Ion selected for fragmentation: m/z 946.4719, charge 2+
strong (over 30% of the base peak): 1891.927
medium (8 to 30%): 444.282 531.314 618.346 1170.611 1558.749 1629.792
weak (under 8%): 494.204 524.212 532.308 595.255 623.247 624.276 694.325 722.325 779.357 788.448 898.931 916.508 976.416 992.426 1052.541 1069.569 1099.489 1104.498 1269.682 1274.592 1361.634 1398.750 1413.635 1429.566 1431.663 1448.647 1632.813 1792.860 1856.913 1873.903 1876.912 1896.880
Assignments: 444.282 is y4, 494.204 is b4, 531.314 is y5, 595.255 is a5, 618.346 is y6, 623.247 is b5, 694.325 is a6, 722.325 is b6, 788.448 is y8, 916.508 is y9, 976.416 is b8, 1052.541 is y10-NH3, 1069.569 is y10, 1104.498 is b9, 1170.611 is y11, 1269.682 is y12, 1274.592 is b11, 1361.634 is b12, 1398.750 is y13, 1448.647 is b13, 1558.749 is y14, 1629.792 is y15, 1792.860 is y16, 1891.927 is p
Proposed sequence: VYAC(+57.02)EVTH(+15.99)QGLSSPVTK
Confidence in the match: strong, 90%
Calculated mass: 1890.9146 Da
Measured neutral mass: 1890.929 Da

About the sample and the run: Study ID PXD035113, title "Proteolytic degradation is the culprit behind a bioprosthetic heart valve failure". The sample originates from Homo sapiens. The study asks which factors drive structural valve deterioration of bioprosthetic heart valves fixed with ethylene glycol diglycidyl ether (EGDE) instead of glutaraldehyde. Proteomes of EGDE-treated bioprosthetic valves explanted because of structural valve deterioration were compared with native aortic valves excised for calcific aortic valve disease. Enzyme: trypsin. Acquisition instrument: maXis.